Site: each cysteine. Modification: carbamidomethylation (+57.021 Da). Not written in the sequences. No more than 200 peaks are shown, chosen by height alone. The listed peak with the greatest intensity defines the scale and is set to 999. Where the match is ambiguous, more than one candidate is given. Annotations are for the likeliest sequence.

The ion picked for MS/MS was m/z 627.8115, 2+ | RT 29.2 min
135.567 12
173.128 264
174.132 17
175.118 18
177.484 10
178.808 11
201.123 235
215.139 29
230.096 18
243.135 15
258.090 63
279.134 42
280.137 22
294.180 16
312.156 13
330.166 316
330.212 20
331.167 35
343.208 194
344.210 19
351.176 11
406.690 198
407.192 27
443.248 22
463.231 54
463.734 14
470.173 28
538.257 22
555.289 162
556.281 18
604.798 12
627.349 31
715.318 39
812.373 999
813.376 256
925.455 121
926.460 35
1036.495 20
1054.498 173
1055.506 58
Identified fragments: 173.128 is a2, 174.132 is a2 13C, 175.118 is y1, 201.123 is b2, 215.139 is int(IE-CO), 230.096 is int(PC-CO), 243.135 is int(IE), 258.090 is int(PC), 312.156 is b3-H2O, 330.166 is b3, 331.167 is b3 13C, 343.208 is y3, 344.210 is y3 13C, 406.690 is y7^2+, 407.192 is y7^2+ 13C, 443.248 is b4, 463.231 is y8^2+, 463.734 is y8^2+ 13C, 470.173 is int(PCPD), 538.257 is y5-NH3, 555.289 is y5, 715.318 is y6, 812.373 is y7, 813.376 is y7 13C, 925.455 is y8, 926.460 is y8 13C, 1036.495 is y9-H2O, 1054.498 is y9, 1055.506 is y9 13C
Candidate sequences:
1) SIELPCPDPAR, high, 99%
Modified residues: only the fixed ones
Mass error: +0.8 ppm
Bonds covered: 7 of 10
Protein: Hyaluronan synthase (hyaD2, A0A0D8FWF3)
Protein positions: 701-711
Protein's organism: Ferrimicrobium acidiphilum

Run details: Derived from Ferrimicrobium acidiphilum DSM 19497. Sample details: strain: DSM 19497; material: cells. The digest was prepared with trypsin. Fragment spectra were generated by HCD and measured on Orbitrap Fusion.